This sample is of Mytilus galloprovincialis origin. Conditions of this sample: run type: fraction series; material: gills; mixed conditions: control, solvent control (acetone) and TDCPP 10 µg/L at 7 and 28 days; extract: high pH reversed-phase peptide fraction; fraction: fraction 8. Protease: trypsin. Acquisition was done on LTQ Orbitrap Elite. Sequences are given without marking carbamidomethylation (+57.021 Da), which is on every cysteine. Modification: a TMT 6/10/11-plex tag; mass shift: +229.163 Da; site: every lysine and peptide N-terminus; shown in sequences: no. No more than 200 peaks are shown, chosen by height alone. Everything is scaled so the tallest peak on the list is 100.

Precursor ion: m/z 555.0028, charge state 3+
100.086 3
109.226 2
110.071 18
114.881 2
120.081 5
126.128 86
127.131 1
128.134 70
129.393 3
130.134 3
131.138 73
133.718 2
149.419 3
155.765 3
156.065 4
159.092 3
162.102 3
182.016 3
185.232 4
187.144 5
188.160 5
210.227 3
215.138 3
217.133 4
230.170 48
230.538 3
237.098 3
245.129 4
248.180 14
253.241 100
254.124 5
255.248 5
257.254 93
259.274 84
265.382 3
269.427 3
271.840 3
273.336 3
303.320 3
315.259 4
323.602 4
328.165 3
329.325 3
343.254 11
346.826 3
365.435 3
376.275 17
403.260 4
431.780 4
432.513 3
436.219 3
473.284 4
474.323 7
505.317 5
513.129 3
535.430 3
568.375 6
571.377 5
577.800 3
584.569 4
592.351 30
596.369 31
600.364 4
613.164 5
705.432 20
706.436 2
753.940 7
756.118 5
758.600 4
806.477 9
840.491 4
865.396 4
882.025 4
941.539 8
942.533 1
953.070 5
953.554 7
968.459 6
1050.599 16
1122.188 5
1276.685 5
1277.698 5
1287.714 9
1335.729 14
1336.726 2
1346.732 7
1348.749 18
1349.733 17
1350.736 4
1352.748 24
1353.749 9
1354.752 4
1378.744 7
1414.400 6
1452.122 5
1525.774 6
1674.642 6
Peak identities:
y_1: 376.275
y_2: 505.317
y_3: 592.351
y_4: 705.432
y_5: 806.477
y_6: 953.554
y_7: 1050.599
b_1: 343.254
b_9: 1287.714
b_3-NH3: 596.369
b_5-NH3: 840.491
b_6-NH3: 941.539
a_1: 315.259
imm. F: 120.081
whole tag: 230.170
tag reporter: 126.128
tag reporter: 127.131
tag reporter: 128.134
tag reporter: 130.134
tag reporter: 131.138
y_4 iso1: 706.436
First choice: LNRPFTLSEK (prob. 99%)
Modifications: only the fixed ones
Theoretical neutral mass: 1661.9870 Da
Explained intensity: 41%
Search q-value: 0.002
Neutral mass: 1661.987 Da